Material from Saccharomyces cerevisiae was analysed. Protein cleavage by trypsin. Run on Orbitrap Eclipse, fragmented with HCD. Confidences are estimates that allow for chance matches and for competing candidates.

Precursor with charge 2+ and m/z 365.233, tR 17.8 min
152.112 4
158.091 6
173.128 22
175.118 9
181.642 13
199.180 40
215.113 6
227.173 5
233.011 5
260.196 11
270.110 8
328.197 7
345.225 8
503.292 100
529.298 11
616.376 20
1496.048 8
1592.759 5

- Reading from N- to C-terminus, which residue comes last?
  Arginine (R).

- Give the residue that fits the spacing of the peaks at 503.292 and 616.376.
  The gap is 113.084, which matches leucine or isoleucine (L/I), residue mass 113.084.

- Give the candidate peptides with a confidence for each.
  IISAIGR
Confidence: 0.95

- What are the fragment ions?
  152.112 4 unknown
158.091 6 y1-NH3
173.128 22 unknown
175.118 9 y1
181.642 13 unknown
199.180 40 a2
215.113 6 y2-NH3
227.173 5 b2
233.011 5 unknown
260.196 11 unknown
270.110 8 unknown
328.197 7 y3-NH3
345.225 8 y3
503.292 100 y5
529.298 11 unknown
616.376 20 y6
1496.048 8 unknown
1592.759 5 unknown